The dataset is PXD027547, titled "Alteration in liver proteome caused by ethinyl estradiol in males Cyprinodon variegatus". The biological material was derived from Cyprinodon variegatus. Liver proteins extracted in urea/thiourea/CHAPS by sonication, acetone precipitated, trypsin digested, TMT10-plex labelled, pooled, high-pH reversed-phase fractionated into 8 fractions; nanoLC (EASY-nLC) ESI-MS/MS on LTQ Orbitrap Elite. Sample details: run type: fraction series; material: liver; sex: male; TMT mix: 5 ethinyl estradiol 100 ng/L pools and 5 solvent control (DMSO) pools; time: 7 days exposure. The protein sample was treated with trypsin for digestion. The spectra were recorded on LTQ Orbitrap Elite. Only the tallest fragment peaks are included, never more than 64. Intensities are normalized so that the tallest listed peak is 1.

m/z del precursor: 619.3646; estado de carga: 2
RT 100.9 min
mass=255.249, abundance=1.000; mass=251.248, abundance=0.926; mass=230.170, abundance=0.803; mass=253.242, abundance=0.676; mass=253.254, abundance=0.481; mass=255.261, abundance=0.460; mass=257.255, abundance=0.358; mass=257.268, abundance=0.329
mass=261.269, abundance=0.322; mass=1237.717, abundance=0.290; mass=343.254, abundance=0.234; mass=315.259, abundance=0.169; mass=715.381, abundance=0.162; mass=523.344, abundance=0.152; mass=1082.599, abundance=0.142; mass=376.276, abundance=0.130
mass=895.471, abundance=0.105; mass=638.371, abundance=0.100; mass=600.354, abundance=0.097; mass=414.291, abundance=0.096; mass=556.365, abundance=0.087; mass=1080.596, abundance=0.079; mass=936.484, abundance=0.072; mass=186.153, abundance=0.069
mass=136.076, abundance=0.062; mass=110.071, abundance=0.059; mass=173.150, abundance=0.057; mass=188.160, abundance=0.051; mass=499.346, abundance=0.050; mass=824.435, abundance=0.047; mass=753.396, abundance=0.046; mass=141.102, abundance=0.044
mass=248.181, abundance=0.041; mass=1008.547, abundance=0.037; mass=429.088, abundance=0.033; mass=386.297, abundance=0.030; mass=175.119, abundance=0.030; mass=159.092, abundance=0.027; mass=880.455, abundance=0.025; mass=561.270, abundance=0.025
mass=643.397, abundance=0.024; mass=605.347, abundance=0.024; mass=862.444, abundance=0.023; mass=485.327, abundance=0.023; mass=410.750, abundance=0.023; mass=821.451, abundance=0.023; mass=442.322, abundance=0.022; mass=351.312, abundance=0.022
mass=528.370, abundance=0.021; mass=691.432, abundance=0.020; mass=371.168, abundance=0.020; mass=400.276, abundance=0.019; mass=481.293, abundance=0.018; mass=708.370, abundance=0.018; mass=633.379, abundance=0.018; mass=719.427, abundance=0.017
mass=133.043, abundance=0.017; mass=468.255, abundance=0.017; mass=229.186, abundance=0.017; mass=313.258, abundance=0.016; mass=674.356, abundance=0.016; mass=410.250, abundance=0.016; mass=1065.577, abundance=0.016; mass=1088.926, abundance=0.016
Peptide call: (tmt)-LAADDFK(tmt)
Assignment confidence: almost certain, 99%
Formula: C51[13C]8H94N10[15N]2O16
Monoisotopic mass: 1236.7120 Da
Error: +2.2 ppm
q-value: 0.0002
Observed mass: 1236.715 Da
Residues whose order the peaks leave open: none
Matched peaks:
230.170: tag ion
315.259: a1
343.254: b1
376.276: y1
386.297: a2
414.291: b2
485.327: b3
523.344: y2
600.354: b4
638.371: y3
715.381: b5
753.396: y4
824.435: y5
862.444: b6
895.471: y6
1237.717: prec